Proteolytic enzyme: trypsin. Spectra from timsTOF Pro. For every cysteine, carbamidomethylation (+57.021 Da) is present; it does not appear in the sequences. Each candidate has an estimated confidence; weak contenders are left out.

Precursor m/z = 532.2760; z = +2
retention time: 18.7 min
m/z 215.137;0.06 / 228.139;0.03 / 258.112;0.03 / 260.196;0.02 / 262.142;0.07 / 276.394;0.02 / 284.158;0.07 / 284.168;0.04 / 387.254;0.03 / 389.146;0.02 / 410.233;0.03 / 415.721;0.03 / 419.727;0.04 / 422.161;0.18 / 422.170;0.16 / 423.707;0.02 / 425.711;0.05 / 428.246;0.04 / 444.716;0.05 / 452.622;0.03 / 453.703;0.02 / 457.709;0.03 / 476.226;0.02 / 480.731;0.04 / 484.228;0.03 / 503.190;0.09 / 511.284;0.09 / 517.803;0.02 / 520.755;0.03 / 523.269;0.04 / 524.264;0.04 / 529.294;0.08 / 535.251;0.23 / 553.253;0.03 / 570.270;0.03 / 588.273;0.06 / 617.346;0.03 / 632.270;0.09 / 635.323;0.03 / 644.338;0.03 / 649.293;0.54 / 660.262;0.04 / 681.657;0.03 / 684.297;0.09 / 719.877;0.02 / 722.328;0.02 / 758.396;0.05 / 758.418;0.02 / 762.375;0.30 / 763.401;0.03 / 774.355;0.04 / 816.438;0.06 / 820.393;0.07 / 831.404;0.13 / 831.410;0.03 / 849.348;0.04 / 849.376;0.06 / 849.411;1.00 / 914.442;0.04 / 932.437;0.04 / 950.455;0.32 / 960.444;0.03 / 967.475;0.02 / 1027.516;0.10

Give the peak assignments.
422.170 = y(3) +CDK; 535.251 = y(4) +L; 649.293 = y(5) +N; 762.375 = y(6) +L; 849.411 = y(7) +S; 950.455 = y(8) +T; 215.137 = b(2) +LT; 529.294 = b(5) +SLN; 632.270 = y(5)-NH3; 831.404 = y(7)-H2O; 932.437 = y(8)-H2O; 284.158 = b(3)-H2O; 511.284 = b(5)-H2O; 523.269 = parent-H2O++; 389.146 = int LCD; 428.246 = int SLNL; 503.190 = int NLCD

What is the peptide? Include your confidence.
LTSLNLCDK (prob. 99%)